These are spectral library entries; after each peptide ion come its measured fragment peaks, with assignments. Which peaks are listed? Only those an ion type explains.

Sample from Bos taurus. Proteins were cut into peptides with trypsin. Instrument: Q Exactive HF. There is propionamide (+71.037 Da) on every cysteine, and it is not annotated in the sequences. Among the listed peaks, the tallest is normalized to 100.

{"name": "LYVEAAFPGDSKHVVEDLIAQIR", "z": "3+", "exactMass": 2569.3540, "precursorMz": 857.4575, "peakList": [[201.123, 18, "VE-CO internal"], [229.118, 16, "VE internal"], [249.160, 61, "a2"], [270.108, 9, "PGD internal"], [277.155, 62, "b2"], [300.157, 16, "VEA internal"], [376.223, 13, "b3"], [485.236, 25, "PGDSK internal"], [505.264, 6, "b4"], [600.385, 7, "y5"], [647.341, 8, "b6"], [713.470, 13, "y6"], [754.428, 12, "y13++"], [840.451, 11, "y15++"], [880.472, 14, "y16-NH3++"], [888.982, 100, "y16++"], [957.535, 19, "y8"], [962.511, 34, "y17++"], [998.032, 32, "y18++"], [1033.544, 28, "y19++"], [1056.611, 32, "y9"], [1089.544, 12, "y20-NH3++"], [1098.067, 27, "y20++"], [1147.603, 25, "y21++"], [1155.668, 22, "y10"], [1292.737, 23, "y11"]]}
Confidence: 99%